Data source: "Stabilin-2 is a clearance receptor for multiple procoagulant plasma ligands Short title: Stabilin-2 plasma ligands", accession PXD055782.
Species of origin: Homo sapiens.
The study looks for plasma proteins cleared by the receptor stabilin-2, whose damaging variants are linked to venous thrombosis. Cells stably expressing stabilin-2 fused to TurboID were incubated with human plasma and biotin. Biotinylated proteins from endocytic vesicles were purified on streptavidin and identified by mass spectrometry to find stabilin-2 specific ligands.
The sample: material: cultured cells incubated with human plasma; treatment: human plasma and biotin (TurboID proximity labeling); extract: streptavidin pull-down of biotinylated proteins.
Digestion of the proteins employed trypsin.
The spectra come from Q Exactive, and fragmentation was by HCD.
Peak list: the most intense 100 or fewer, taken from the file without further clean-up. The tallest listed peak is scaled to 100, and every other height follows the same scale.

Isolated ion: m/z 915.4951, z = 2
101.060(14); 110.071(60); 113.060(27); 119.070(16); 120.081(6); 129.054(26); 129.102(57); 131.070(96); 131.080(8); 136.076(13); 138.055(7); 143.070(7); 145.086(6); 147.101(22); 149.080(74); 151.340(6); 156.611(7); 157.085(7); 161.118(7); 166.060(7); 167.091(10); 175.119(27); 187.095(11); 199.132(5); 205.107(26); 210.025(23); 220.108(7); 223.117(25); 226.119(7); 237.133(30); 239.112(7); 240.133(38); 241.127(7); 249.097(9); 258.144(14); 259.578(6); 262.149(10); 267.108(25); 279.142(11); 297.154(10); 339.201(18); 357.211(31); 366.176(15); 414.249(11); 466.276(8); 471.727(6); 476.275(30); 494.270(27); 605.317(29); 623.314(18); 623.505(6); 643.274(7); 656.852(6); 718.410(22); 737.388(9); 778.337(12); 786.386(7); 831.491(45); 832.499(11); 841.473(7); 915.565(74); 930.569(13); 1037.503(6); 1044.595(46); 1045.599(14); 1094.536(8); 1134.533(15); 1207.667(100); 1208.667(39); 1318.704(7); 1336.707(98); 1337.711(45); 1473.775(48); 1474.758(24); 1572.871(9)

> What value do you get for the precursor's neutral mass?
1828.976 Da = 2 × (m/z − 1.00728).

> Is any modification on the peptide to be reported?
No, none to report.

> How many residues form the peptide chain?
Residue count: 15.

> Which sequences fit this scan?
EKVHEYNVLLETLSR, very strong, 99%

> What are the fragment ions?
110.071 (H immonium); 136.076 (Y immonium); 175.119 (y1); 237.133 (int(VH)); 239.112 (int(HE-CO)); 240.133 (b2-H2O); 249.097 (int(HE-H2O)); 258.144 (b2); 262.149 (y2); 267.108 (int(HE)); 339.201 (b3-H2O); 357.211 (b3); 366.176 (int(VHE)); 466.276 (a4); 476.275 (y4); 494.270 (b4); 605.317 (y5); 623.314 (b5); 718.410 (y6); 737.388 (y12++); 786.386 (b6); 831.491 (y7); 832.499 (y7 isotope); 930.569 (y8); 1044.595 (y9); 1045.599 (y9 isotope); 1207.667 (y10); 1208.667 (y10 isotope); 1318.704 (y11-H2O); 1336.707 (y11); 1337.711 (y11 isotope); 1473.775 (y12)

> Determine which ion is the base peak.
It is y10 at m/z 1207.667: the last 10 residues (YNVLLETLSR), charge 1+.

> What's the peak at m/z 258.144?
Identity of m/z 258.144: b2 - the first 2 residues (EK), charge 1+.